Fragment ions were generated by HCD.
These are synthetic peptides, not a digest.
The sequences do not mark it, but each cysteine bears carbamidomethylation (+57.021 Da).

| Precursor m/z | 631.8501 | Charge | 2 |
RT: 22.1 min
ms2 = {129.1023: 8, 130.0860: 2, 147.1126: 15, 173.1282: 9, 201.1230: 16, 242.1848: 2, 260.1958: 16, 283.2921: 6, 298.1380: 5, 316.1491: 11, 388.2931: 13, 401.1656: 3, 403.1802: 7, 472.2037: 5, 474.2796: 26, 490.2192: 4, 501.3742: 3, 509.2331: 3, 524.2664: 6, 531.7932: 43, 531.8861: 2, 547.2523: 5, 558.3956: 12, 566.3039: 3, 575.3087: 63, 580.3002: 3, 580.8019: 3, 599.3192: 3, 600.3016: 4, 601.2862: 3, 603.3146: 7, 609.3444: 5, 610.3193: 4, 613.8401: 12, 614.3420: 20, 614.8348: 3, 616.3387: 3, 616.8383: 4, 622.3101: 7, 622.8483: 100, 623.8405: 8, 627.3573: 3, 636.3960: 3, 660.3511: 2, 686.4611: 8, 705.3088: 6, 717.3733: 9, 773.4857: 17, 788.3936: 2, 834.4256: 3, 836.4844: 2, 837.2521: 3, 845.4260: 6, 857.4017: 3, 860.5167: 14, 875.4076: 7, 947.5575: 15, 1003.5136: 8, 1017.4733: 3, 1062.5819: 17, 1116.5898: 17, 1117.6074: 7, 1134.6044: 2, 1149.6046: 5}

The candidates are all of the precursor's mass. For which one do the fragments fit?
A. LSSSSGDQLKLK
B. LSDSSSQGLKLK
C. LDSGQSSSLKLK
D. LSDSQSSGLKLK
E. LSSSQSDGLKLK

LSDSSSQGLKLK, choice B. Matched ions (b and y): 12 for A, 22 for B, 12 for C, 19 for D and 14 for E.

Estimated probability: 99%
Peak annotations: y1-H2O 129.10; y1-NH3 130.09; y1 147.11; a2 173.13; b2 201.12; y2-H2O 242.18; y2 260.20; b3-H2O 298.14; b3 316.15; y3 388.29; b4 403.18; b5-H2O 472.20; y9++ 474.28; b5 490.22; y4 501.37; y10++ 531.79; y5 558.40; y11-H2O++ 566.30; y11++ 575.31; precursor-H2O++ 622.85; y6 686.46; b7 705.31; y7 773.49; b9-H2O 857.40; y8 860.52; b9 875.41; y9 947.56; b10 1003.51; y10 1062.58; b11 1116.59; y11 1149.60